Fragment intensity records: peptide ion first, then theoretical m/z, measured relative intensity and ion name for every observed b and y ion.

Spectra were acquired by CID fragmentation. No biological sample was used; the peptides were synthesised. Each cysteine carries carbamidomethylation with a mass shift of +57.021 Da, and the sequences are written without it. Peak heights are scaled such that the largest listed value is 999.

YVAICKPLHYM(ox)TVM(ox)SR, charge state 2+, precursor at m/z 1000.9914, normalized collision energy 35
607.291, 91 = b5
735.386, 91 = b6
777.865, 182 = y12++
834.407, 91 = y13++
869.925, 182 = y14++
870.419, 182 = b14++
919.401, 182 = y7
945.523, 91 = b8
1056.460, 182 = y8
1082.582, 182 = b9
1266.597, 999 = y10

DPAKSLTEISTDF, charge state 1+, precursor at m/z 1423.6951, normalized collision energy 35
612.335, 40 = b6
713.383, 30 = b7
812.367, 20 = y7
842.425, 110 = b8
955.509, 310 = b9
1012.483, 20 = y9
1042.542, 90 = b10
1140.578, 120 = y10
1143.589, 300 = b11
1211.615, 130 = y11
1258.616, 380 = b12
1308.668, 999 = y12

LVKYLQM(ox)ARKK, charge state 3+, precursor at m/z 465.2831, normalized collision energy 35
213.160, 60 = b2
325.194, 10 = y5++
341.255, 10 = b3
373.234, 20 = b6++
389.224, 40 = y6++
431.309, 20 = y3
445.766, 80 = y7++
446.752, 40 = b7++
502.346, 10 = y4
504.318, 40 = b4
527.297, 230 = y8++
560.321, 130 = b9++
591.345, 999 = y9++
617.402, 10 = b5
624.368, 240 = b10++
640.879, 150 = y10++
649.381, 30 = y5

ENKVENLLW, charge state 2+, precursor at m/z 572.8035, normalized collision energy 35
205.097, 869 = y1
244.093, 30 = b2
300.653, 40 = b5++
318.181, 300 = y2
372.188, 30 = b3
414.217, 100 = b7++
431.265, 80 = y3
451.261, 30 = y7++
471.256, 320 = b4
508.282, 50 = y8++
545.308, 270 = y4
600.299, 120 = b5
674.351, 60 = y5
714.342, 80 = b6
773.419, 30 = y6
827.426, 200 = b7
901.514, 40 = y7
940.510, 999 = b8

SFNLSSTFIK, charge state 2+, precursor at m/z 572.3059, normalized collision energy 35
235.108, 200 = b2
260.197, 30 = y2
349.151, 190 = b3
407.265, 60 = y3
455.256, 120 = y8++
462.235, 330 = b4
508.313, 90 = y4
528.790, 30 = y9++
549.267, 100 = b5
595.345, 260 = y5
636.299, 20 = b6
682.377, 999 = y6
737.346, 20 = b7
795.461, 340 = y7
884.415, 20 = b8
909.504, 939 = y8
997.499, 130 = b9

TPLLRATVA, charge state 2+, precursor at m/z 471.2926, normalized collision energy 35
189.123, 70 = y2
199.108, 70 = b2
290.171, 20 = y3
312.192, 90 = b3
326.711, 40 = b6++
361.208, 30 = y4
372.242, 80 = y7++
377.235, 170 = b7++
420.769, 460 = y8++
425.276, 50 = b4
426.769, 999 = b8++
517.309, 150 = y5
581.377, 80 = b5
630.393, 200 = y6
652.414, 90 = b6
743.477, 240 = y7
753.462, 230 = b7
840.530, 20 = y8
852.530, 60 = b8

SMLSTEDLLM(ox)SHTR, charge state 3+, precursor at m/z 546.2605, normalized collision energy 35
219.080, 90 = b2
332.164, 40 = b3
559.269, 20 = y9++
609.793, 70 = y10++
653.309, 290 = y11++
709.851, 999 = y12++

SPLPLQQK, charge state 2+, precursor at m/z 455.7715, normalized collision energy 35
147.113, 10 = y1
185.092, 80 = b2
258.661, 20 = y4++
275.171, 20 = y2
298.176, 310 = b3
307.187, 40 = y5++
363.729, 440 = y6++
395.229, 10 = b4
403.230, 30 = y3
412.255, 120 = y7++
508.313, 20 = b5
516.314, 40 = y4
613.367, 999 = y5
636.372, 30 = b6
726.451, 140 = y6
764.430, 40 = b7

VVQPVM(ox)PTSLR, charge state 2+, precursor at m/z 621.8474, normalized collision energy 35
199.144, 60 = b2
327.203, 260 = b3
375.235, 20 = y3
410.223, 20 = y7++
458.750, 140 = y8++
523.324, 629 = b5
572.313, 20 = y10++
573.336, 150 = y5
670.359, 70 = b6
720.371, 40 = y6
819.439, 10 = y7
916.492, 999 = y8
1044.551, 60 = y9

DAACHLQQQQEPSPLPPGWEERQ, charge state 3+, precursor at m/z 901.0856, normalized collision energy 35
303.178, 20 = y2
432.220, 80 = y3
451.212, 60 = y7++
499.738, 969 = y8++
526.733, 20 = b9++
555.198, 10 = b5
556.280, 10 = y9++
561.263, 150 = y4
590.762, 50 = b10++
604.807, 160 = y10++
648.323, 20 = y11++
655.283, 260 = b11++
668.282, 40 = b6
696.849, 769 = y12++
703.810, 40 = b12++
747.342, 160 = y5
761.370, 120 = y13++
795.852, 50 = b14++
796.341, 130 = b7
804.363, 100 = y6
825.400, 70 = y14++
852.394, 999 = b15++
889.429, 70 = y15++
924.399, 80 = b8
949.447, 10 = b17++
953.458, 70 = y16++
998.469, 829 = y8
1017.487, 20 = y17++
1052.458, 70 = b9
1070.997, 190 = b19++
1111.553, 20 = y9
1135.518, 60 = b20++
1142.559, 20 = y19++
1180.516, 100 = b10
1200.040, 30 = b21++
1208.606, 130 = y10
1222.574, 20 = y20++
1258.093, 10 = y21++
1278.090, 40 = b22++
1293.611, 10 = y22++
1295.638, 30 = y11
1309.559, 340 = b11
1392.691, 160 = y12
1493.644, 50 = b13
1521.733, 20 = y13
1703.781, 230 = b15

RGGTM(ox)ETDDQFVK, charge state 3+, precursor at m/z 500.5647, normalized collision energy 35
147.113, 43 = y1
260.121, 87 = b5++
324.642, 130 = b6++
372.199, 87 = b4
375.166, 478 = b7++
376.185, 87 = y6++
426.709, 130 = y7++
432.679, 174 = b8++
490.193, 87 = b9++
491.230, 521 = y8++
519.234, 87 = b5
521.308, 43 = y4
554.222, 43 = b10++
564.747, 87 = y9++
627.756, 261 = b11++
636.335, 478 = y5
648.277, 130 = b6
677.291, 999 = b12++
751.362, 434 = y6
852.410, 87 = y7
981.452, 87 = y8

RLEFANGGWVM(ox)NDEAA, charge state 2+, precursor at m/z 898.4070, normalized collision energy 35
399.235, 90 = b3
519.205, 30 = y5
546.303, 100 = b4
617.341, 190 = b5
639.308, 20 = b11++
666.240, 200 = y6
696.330, 30 = b12++
731.383, 250 = b6
753.843, 190 = b13++
765.308, 240 = y7
788.405, 110 = b7
818.365, 689 = b14++
845.426, 749 = b8
853.883, 999 = b15++
951.388, 60 = y8
1008.409, 40 = y9
1031.506, 440 = b9
1065.431, 130 = y10
1130.574, 589 = b10
1179.474, 110 = y11
1250.511, 70 = y12
1277.609, 190 = b11
1391.652, 70 = b12
1397.579, 60 = y13
1506.679, 40 = b13
1526.622, 20 = y14

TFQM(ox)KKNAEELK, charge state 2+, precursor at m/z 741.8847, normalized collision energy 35
249.123, 82 = b2
260.197, 428 = y2
389.239, 347 = y3
447.729, 61 = b7++
480.280, 102 = y8++
518.282, 306 = y4
524.217, 306 = b4
553.797, 449 = y9++
589.319, 184 = y5
617.827, 428 = y10++
652.312, 143 = b5
668.832, 999 = b11++
691.361, 489 = y11++
703.362, 632 = y6
780.407, 224 = b6
831.457, 897 = y7
959.552, 306 = y8
965.487, 61 = b8
1094.530, 122 = b9
1106.587, 285 = y9
1223.573, 550 = b10
1336.657, 102 = b11